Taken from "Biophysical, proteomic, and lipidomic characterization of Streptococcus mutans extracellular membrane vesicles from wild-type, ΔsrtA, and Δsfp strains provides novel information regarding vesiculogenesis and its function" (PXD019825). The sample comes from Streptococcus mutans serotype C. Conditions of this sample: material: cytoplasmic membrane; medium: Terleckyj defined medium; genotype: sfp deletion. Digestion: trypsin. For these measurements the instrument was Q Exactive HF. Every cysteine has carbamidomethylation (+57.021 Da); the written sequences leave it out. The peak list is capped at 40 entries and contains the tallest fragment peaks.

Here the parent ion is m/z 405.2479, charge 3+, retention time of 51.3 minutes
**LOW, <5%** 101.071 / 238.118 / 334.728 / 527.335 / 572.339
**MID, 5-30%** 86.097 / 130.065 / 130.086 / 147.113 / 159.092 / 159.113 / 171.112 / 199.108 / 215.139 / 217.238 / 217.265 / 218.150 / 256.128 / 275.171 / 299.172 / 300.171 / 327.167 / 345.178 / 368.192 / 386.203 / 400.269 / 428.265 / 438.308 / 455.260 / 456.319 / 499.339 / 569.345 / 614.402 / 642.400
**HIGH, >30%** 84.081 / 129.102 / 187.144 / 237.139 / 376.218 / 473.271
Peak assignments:
147.113 → y1 +K
218.150 → y2 +A
275.171 → y3 +G
376.218 → y4 +T
473.271 → y5 +P
237.139 → y5²⁺
572.339 → y6 +V
215.139 → b2 +TI
456.319 → b4 +KL
642.400 → b5 +W
129.102 → y1-H2O
130.086 → y1-NH3
455.260 → y5-H2O
438.308 → b4-H2O
187.144 → a2
614.402 → a5
171.112 → internal-PT-CO
199.108 → internal-PT
238.118 → internal-PTG-H2O
256.128 → internal-PTG
300.171 → internal-LW
327.167 → internal-PTGA
428.265 → internal-KLW
527.335 → internal-KLWV
84.081 → immonium K-NH3
86.097 → immonium L/I
159.092 → immonium W
Candidate: TIKLWVPTGAK (99%)
Chemical formula: C58H96N14O14
Calculated monoisotopic mass: 1212.7230 Da
Mass error: -1.0 ppm
Bonds covered: 8 of 10
Protein: Maltose/maltodextrin ABC transporter, sugar-binding protein MalX (malX, Q8DT28)
Protein positions: 38-48
Species: Streptococcus mutans
Measured neutral mass: 1212.722 Da
Order not fixed by the main ion series: T1-I2, K3-L4